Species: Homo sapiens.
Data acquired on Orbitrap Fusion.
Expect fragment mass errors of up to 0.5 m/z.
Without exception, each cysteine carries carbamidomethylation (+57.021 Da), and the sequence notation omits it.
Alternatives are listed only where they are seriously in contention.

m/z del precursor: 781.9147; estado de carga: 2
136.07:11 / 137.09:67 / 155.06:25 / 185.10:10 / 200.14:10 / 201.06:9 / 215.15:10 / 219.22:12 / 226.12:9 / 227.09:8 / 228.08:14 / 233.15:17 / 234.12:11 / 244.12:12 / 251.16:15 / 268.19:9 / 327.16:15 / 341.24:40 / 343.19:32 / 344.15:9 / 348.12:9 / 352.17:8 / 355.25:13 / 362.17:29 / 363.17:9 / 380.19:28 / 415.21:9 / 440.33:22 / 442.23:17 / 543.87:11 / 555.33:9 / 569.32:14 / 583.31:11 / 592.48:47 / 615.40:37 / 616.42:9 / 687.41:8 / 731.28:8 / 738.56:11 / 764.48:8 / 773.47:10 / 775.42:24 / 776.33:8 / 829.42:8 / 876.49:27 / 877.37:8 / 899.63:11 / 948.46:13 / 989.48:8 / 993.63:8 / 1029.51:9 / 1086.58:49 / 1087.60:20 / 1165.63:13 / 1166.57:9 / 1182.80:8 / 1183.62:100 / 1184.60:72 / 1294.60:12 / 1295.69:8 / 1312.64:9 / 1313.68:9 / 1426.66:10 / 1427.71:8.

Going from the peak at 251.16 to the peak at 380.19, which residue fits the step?
Gap 129.03: glutamate (E), residue mass 129.04.

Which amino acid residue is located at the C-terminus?
The residue is lysine (K).

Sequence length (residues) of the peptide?
Number of residues: 13.

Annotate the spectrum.
ion	m/z
y1 +K(+8.01)	155.06
y2 +L	268.19
y3 +S	355.25
y5 +PY	615.40
y6 +C	775.42
y7 +T	876.49
y8 +L	989.48
y9 +P	1086.58
y9(2+)	543.87
y10 +P	1183.62
y10(2+)	592.48
y11 +E	1312.64
y12 +N	1426.66
b2 +K(+8.01)N	251.16
b3 +E	380.19
b6 +PPL	687.41
b8 +TC	948.46
y1-H2O	137.09
y10-H2O	1165.63
b2-H2O	233.15
b3-H2O	362.17
a3	352.17
imm. Y	136.07
y5 M+1	616.42
y6 M+1	776.33
y7 M+1	877.37
y9 M+1	1087.60
y10 M+1	1184.60
y12 M+1	1427.71

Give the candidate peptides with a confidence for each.
K(+8.01)NEPPLTCPYSLK(+8.01) (99%)